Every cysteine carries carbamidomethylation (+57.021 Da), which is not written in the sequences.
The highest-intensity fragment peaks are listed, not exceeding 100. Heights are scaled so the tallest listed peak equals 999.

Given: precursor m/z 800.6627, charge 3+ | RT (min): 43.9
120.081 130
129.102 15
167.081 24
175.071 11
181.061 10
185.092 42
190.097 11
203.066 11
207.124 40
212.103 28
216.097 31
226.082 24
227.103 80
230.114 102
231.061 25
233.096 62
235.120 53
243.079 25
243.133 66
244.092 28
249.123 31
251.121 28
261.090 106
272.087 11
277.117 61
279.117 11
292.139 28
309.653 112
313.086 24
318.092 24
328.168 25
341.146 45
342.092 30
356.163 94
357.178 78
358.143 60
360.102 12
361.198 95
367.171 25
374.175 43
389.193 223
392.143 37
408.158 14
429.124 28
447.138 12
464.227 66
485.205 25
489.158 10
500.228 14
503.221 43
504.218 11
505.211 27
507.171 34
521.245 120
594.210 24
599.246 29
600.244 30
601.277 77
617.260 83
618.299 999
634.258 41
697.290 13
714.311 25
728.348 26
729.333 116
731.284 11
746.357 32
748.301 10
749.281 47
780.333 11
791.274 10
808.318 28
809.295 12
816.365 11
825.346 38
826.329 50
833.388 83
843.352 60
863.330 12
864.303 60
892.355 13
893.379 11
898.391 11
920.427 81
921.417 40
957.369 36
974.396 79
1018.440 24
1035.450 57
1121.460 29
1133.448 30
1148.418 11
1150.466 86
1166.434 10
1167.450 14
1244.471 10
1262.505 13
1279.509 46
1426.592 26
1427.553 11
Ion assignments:
230.114: y2 +PN
367.171: y3 +H
464.227: y4 +P
521.245: y5 +G
618.299: y6 +P
309.653: y6(2+)
746.357: y7 +Q
833.388: y8 +S
920.427: y9 +S
1035.450: y10 +D
1150.466: y11 +D
1279.509: y12 +E
1426.592: y13 +F
892.355: y16(2+) +PEM
261.090: b2 +EM
374.175: b3 +L
503.221: b4 +E
617.260: b5 +N
714.311: b6 +P
843.352: b7 +E
974.396: b8 +M
1121.460: b9 +F
212.103: y2-18
504.218: y5-17
601.277: y6-17
729.333: y7-17
816.365: y8-17
1133.448: y11-17
1262.505: y12-17
243.079: b2-18
356.163: b3-18
485.205: b4-18
599.246: b5-18
600.244: b5-17
697.290: b6-17
825.346: b7-18
826.329: b7-17
957.369: b8-17
233.096: a2
175.071: internal SS
203.066: internal DS
207.124: internal PH-28
216.097: internal SQ
226.082: internal EN-18
227.103: internal PE
231.061: internal DD
235.120: internal PH
243.133: internal LE
244.092: internal EN
249.123: internal FE-28
251.121: internal MF-28
277.117: internal FE
279.117: internal MF
292.139: internal GPH
318.092: internal DDS
341.146: internal ENP
342.092: internal EDD-18
357.178: internal LEN
358.143: internal PEM
360.102: internal EDD
389.193: internal PGPH
392.143: internal FED
408.158: internal EMF
447.138: internal EDDS
505.211: internal PEMF
507.171: internal FEDD
634.258: internal PEMFE
749.281: internal PEMFED
120.081: imm F
Putative IDs:
1. EMLENPEMFEDDSSQPGPHPN	0.99
Modified residues: none
Formula: C100H146N26O39S2
Monoisotopic mass: 2398.9682 Da
Backbone bonds with an ion: 18 of 20
Protein's organism: Homo sapiens
Order not shown by the fragments: E1-M2, P20-N21

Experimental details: This one is from Homo sapiens. Peptides were fragmented with HCD.